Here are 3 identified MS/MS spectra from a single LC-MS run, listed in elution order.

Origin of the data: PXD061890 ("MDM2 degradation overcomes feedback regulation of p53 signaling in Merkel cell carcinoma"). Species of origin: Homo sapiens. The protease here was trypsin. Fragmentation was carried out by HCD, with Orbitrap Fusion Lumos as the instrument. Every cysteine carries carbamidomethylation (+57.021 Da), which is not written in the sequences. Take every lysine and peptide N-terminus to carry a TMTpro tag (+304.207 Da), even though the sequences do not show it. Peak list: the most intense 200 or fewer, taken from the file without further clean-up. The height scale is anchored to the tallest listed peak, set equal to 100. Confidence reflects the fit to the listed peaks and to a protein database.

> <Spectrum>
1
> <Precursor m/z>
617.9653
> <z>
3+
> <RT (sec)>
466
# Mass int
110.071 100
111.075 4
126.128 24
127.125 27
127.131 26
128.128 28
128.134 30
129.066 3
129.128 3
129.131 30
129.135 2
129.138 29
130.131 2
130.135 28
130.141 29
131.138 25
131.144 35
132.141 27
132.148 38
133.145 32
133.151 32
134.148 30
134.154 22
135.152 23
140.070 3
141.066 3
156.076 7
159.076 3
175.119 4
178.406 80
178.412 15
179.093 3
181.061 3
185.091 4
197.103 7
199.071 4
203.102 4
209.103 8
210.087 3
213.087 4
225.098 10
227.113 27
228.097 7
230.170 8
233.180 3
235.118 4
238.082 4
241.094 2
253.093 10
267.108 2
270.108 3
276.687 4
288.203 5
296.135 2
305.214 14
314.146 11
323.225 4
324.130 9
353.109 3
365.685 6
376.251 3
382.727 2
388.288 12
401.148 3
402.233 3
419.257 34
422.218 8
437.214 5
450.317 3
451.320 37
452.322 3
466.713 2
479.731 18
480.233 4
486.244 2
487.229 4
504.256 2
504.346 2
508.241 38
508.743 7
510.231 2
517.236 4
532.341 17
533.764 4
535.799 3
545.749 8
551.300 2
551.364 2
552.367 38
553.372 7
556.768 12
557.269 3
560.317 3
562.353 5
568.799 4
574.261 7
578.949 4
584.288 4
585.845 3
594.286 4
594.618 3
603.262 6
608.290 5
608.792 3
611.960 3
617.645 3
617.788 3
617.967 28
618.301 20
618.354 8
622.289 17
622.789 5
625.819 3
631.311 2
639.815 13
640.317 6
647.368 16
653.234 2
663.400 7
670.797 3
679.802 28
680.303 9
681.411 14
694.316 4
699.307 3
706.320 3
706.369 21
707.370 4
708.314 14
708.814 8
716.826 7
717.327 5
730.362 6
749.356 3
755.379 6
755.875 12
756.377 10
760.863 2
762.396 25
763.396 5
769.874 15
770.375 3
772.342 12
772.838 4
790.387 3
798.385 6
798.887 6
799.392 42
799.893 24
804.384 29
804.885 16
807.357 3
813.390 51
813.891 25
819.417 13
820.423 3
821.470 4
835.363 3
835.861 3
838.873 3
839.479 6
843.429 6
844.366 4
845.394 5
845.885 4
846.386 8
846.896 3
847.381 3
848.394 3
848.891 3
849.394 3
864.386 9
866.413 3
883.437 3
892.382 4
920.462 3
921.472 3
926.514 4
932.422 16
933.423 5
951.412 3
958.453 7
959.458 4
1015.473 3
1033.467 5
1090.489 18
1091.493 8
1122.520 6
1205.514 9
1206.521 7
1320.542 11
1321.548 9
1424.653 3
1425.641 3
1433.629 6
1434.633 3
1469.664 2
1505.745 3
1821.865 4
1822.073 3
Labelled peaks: 110.071 Imm-H, 111.075 Imm-H isotope, 126.128 reporter, 127.125 reporter, 127.131 reporter, 128.128 reporter, 128.134 reporter, 129.128 reporter, 129.131 reporter, 129.135 reporter, 129.138 reporter, 130.131 reporter, 130.135 reporter, 130.141 reporter, 131.138 reporter, 131.144 reporter, 132.141 reporter, 132.148 reporter, 133.145 reporter, 133.151 reporter, 134.148 reporter, 134.154 reporter, 135.152 reporter, 141.066 internal-GT-H2O, 159.076 internal-GT, 197.103 internal-SH-CO, 209.103 y2-H2O, 225.098 internal-SH, 227.113 y2, 296.135 y3-H2O, 305.214 tag ion, 314.146 y3, 365.685 y6^2, 419.257 b1, 466.713 y8^2, 504.256 internal-RPYS, 504.346 a2, 517.236 y9^2, 532.341 b2, 545.749 y10^2, 574.261 y5, 603.262 y11^2, 611.960 precursor-H2O^3, 617.967 precursor^3, 618.301 precursor^3 isotope, 639.815 b9^2, 640.317 b9^2 isotope, 647.368 b3, 708.314 y13-H2O^2, 708.814 y13-H2O^2 isotope, 730.362 y6, 760.863 b11-H2O^2, 762.396 b4, 763.396 b4 isotope, 769.874 b11^2, 770.375 b11^2 isotope, 804.384 b12-H2O^2, 804.885 b12-H2O^2 isotope, 813.390 b12^2, 813.891 b12^2 isotope, 819.417 b5, 820.423 b5 isotope, 845.394 y7, 920.462 b6, 921.472 b6 isotope, 932.422 y8, 933.423 y8 isotope, 1033.467 y9, 1090.489 y10, 1091.493 y10 isotope, 1122.520 b8, 1205.514 y11, 1206.521 y11 isotope, 1320.542 y12, 1321.548 y12 isotope, 1433.629 y13, 1434.633 y13 isotope
Best candidate: NIDDGTSDRPYSHA, probability 99%
Precursor error: +1.1 ppm | Backbone bonds with an ion: 11 of 13

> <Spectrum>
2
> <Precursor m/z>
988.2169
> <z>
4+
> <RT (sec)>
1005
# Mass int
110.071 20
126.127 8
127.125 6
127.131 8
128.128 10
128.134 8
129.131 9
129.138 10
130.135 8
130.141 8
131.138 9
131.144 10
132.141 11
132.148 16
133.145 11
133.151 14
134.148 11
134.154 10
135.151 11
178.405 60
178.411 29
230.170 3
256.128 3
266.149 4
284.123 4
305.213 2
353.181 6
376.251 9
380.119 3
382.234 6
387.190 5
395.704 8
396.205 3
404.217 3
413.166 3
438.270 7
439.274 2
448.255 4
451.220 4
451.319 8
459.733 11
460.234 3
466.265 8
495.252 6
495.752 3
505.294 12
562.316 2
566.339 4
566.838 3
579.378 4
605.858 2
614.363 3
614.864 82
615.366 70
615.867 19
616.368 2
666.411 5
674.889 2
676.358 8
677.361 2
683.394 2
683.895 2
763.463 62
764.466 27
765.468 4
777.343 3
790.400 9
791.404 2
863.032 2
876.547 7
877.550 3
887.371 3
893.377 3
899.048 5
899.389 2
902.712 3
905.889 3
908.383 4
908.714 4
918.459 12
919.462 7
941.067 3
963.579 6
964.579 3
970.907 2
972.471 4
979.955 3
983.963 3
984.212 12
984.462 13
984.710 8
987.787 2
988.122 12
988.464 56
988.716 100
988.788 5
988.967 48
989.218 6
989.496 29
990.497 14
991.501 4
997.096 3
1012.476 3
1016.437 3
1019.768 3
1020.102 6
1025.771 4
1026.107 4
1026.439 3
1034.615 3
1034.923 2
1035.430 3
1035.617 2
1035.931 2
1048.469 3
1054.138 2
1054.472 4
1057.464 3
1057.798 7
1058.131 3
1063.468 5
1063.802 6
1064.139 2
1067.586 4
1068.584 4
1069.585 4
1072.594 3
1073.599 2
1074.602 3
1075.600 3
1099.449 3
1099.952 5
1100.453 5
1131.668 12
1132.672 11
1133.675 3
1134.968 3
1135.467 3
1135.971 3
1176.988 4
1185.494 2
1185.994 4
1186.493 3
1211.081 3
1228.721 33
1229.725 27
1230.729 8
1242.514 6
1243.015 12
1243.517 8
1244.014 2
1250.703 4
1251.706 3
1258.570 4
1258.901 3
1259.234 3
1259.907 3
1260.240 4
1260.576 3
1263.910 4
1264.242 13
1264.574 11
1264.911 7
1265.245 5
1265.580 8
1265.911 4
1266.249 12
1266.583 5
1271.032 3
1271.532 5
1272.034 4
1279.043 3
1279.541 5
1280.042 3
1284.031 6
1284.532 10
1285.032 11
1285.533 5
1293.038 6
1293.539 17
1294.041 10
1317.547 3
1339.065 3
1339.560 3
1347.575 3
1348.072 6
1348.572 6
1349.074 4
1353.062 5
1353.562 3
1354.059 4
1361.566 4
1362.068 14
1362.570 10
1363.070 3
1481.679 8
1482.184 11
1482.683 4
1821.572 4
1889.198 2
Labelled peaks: 110.071 Imm-H, 126.127 reporter, 127.125 reporter, 127.131 reporter, 128.128 reporter, 128.134 reporter, 129.131 reporter, 129.138 reporter, 130.135 reporter, 130.141 reporter, 131.138 reporter, 131.144 reporter, 132.141 reporter, 132.148 reporter, 133.145 reporter, 133.151 reporter, 134.148 reporter, 134.154 reporter, 135.151 reporter, 256.128 internal-PAS, 266.149 internal-PPA, 305.213 tag ion, 353.181 internal-PPAS, 376.251 b1, 382.234 y4^2, 451.319 y1, 466.265 internal-PPASL, 505.294 b2, 562.316 b3, 566.339 y8^2, 566.838 y8^2 isotope, 579.378 y2, 605.858 y9-H2O^2, 614.864 y9^2, 615.366 y9^2 isotope, 615.867 y9^2 2nd isotope, 616.368 y9^2 3rd isotope, 666.411 y3, 676.358 b4, 677.361 b4 isotope, 683.394 y10^2, 683.895 y10^2 isotope, 763.463 y4, 764.466 y4 isotope, 765.468 y4 2nd isotope, 790.400 b5, 791.404 b5 isotope, 876.547 y5, 877.550 y5 isotope, 918.459 b6, 919.462 b6 isotope, 963.579 y6, 964.579 y6 isotope, 972.471 b7-NH3, 983.963 precursor-NH3^4, 984.212 precursor-NH3^4 isotope, 984.462 precursor-NH3^4 2nd isotope, 984.710 precursor-NH3^4 3rd isotope, 1034.615 y7, 1035.617 y7 isotope, 1131.668 y8, 1132.672 y8 isotope, 1133.675 y8 2nd isotope, 1228.721 y9, 1229.725 y9 isotope, 1230.729 y9 2nd isotope, 1353.062 b22-NH3^2, 1353.562 b22-NH3^2 isotope, 1354.059 b22-NH3^2 2nd isotope, 1361.566 b22^2
Best candidate: AEGNNQAPGEEEEEEEEATNTHPPASLPSQK plus a sodium ion in place of a proton (+21.982 Da), site not determined, probability 90%

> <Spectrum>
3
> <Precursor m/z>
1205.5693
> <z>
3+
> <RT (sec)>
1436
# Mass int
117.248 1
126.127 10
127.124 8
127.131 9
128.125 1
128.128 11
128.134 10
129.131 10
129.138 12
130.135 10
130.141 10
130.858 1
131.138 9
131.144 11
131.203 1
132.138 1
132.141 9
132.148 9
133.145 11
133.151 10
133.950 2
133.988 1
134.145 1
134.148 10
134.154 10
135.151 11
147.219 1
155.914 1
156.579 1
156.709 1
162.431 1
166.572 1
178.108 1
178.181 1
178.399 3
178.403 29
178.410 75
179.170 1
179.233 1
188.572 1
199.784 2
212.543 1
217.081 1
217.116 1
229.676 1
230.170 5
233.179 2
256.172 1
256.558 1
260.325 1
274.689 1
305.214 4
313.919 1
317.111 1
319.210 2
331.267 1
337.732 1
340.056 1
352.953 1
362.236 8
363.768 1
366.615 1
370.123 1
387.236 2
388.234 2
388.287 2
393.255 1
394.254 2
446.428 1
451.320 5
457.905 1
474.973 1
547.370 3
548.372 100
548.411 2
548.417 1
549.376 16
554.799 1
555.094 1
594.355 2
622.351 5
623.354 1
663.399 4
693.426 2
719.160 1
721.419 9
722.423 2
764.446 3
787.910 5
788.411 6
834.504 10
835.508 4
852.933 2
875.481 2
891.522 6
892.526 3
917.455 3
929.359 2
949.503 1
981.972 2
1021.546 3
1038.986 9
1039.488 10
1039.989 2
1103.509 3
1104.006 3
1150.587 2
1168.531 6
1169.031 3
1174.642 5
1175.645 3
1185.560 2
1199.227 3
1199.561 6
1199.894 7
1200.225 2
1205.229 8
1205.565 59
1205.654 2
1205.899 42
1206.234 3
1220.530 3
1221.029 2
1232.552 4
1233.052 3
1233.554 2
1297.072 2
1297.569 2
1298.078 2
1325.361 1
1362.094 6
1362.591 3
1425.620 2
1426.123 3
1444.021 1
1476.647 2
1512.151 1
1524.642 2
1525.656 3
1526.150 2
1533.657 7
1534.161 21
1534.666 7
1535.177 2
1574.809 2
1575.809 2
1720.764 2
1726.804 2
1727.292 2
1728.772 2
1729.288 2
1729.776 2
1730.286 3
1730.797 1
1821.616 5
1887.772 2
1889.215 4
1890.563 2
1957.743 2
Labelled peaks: 126.127 reporter, 127.124 reporter, 127.131 reporter, 128.125 reporter, 128.128 reporter, 128.134 reporter, 129.131 reporter, 129.138 reporter, 130.135 reporter, 130.141 reporter, 131.138 reporter, 131.144 reporter, 132.138 reporter, 132.141 reporter, 132.148 reporter, 133.145 reporter, 133.151 reporter, 134.145 reporter, 134.148 reporter, 134.154 reporter, 135.151 reporter, 217.081 internal-TD, 274.689 y2^2, 305.214 tag ion, 362.236 b1, 451.320 y1, 548.372 y2, 549.376 y2 isotope, 594.355 a3, 622.351 b3, 623.354 b3 isotope, 663.399 y3, 693.426 a4, 721.419 b4, 722.423 b4 isotope, 764.446 y4, 787.910 b12^2, 788.411 b12^2 isotope, 834.504 b5, 835.508 b5 isotope, 875.481 y5-NH3, 891.522 b6, 892.526 b6 isotope, 1021.546 y6, 1038.986 b16^2, 1039.488 b16^2 isotope, 1039.989 b16^2 2nd isotope, 1103.509 b17^2, 1104.006 b17^2 isotope, 1150.587 y7, 1174.642 b9, 1175.645 b9 isotope, 1199.227 precursor-H2O^3, 1199.561 precursor-H2O^3 isotope, 1199.894 precursor-H2O^3 2nd isotope, 1200.225 precursor-H2O^3 3rd isotope, 1205.229 precursor^3, 1205.565 precursor^3 isotope, 1205.899 precursor^3 2nd isotope, 1206.234 precursor^3 3rd isotope, 1220.530 y17^2, 1221.029 y17^2 isotope, 1232.552 b19^2, 1233.052 b19^2 isotope, 1233.554 b19^2 2nd isotope, 1297.072 b20^2, 1297.569 b20^2 isotope, 1298.078 b20^2 2nd isotope, 1362.094 y20^2, 1362.591 y20^2 isotope, 1425.620 b22^2, 1426.123 b22^2 isotope, 1524.642 b24-H2O^2, 1533.657 b24^2, 1534.161 b24^2 isotope, 1534.666 b24^2 2nd isotope, 1535.177 b24^2 3rd isotope, 1574.809 b12, 1575.809 b12 isotope
Best candidate: GPYVLGPADREDEEEDEEEEEQTDPK via the M+1 peak, probability 99%
Backbone bonds with an ion: 15 of 25